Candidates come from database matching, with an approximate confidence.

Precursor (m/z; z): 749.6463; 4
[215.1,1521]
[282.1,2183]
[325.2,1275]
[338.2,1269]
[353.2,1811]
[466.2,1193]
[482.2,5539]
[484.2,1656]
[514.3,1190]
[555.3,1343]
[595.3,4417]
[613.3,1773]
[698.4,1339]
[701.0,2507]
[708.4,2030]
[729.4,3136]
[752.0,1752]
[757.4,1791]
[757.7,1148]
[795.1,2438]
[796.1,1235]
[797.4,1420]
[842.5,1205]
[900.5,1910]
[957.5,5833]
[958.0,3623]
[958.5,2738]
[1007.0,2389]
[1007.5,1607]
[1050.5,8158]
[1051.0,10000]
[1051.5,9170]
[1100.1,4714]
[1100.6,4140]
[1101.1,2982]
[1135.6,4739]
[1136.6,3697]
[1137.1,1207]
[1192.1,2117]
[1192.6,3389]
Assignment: EIGAELLAVSVDSQFSHLAWINTPRNK, 90%
Calculated monoisotopic mass: 2994.5563 Da
Share of listed intensity explained: 52%
Bond coverage: 10 of 26
From protein: thioredoxin-dependent peroxiredoxin (prx1, W8VZ53)
Position in protein: 64-90
Precursor neutral mass: 2994.556 Da
Order not fixed by the main ion series: E1-L6, S13-W20, N22-T23, P24-K27
Ion assignments: 215.1 [a_2]; 282.1 [b_3-H2O]; 353.2 [b_4-H2O]; 482.2 [b_5-H2O]; 514.3 [y_4]; 595.3 [b_6-H2O]; 613.3 [b_6]; 701.0 [y_18+++]; 708.4 [b_7-H2O]; 729.4 [y_6]; 757.7 [y_20+++]; 797.4 [b_8]; 842.5 [y_7]; 900.5 [y_15++]; 957.5 [y_16++]; 1007.0 [y_17++]; 1051.0 [y_18++]; 1100.1 [y_19++]; 1135.6 [y_20++]; 1192.1 [y_21++]

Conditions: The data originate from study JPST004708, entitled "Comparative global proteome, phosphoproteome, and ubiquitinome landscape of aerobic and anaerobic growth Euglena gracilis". Sample source (organism): Euglena gracilis. Sample conditions: strain: NIES-48; material: cells; treatment: aerobic; medium: nitrogen-free modified Cramer-Myers medium pH 3.5; extract: K-epsilon-GG ubiquitin remnant peptide enrichment; method: timsTOF HT, 60 min gradient, DDA. Digestion of the proteins employed trypsin. Expect fragment mass errors of up to 0.5 m/z.